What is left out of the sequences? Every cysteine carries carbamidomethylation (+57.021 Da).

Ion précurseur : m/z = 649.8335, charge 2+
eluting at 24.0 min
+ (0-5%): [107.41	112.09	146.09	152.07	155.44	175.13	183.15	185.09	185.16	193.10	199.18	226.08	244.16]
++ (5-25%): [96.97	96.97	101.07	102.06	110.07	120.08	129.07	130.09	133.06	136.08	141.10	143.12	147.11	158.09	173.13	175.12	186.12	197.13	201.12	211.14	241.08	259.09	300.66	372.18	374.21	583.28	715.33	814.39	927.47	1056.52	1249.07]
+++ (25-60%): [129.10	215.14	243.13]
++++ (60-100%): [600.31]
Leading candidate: LEEIVDPEAQR [high, 99%]
PTMs: none
Molecular formula: C55H91N15O21
Theoretical neutral mass: 1297.6514 Da
Share of listed intensity explained: 60%
Cleavages seen: 7 of 10
Source protein: Cholesterol side-chain cleavage enzyme, mitochondrial (Cyp11a1, Q9QZ82)
Location: 219-229
Protein's organism: Mus musculus
Precursor neutral mass: 1297.652 Da
Cleavage: one end was not made by the enzyme
Order not fixed by the main ion series: L1-E2, P7-E8, A9-Q10
Marked peaks: 175.12 is y1+ +R, 374.21 is y3+ +AQ, 600.31 is y5+ +PE, 300.66 is y5++, 715.33 is y6+ +D, 814.39 is y7+ +V, 1056.52 is y9+ +EI, 243.13 is b2+ +LE, 372.18 is b3+ +E, 158.09 is y1-NH3+, 583.28 is y5-NH3+, 215.14 is a2+, 241.08 is internal EE-H2O, 259.09 is internal EE, 101.07 is immonium Q, 102.06 is immonium E, 112.09 is immonium R-NH3

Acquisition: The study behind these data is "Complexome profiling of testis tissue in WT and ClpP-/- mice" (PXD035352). The sample was obtained from Mus musculus. Recorded for this sample: run type: fraction series; material: testis mitochondria; genotype: ClpP knockout; extract: digitonin-solubilised mitochondrial complexes, blue native gel slice. Digestion: trypsin. MS2 spectra: HCD, acquired on Q Exactive.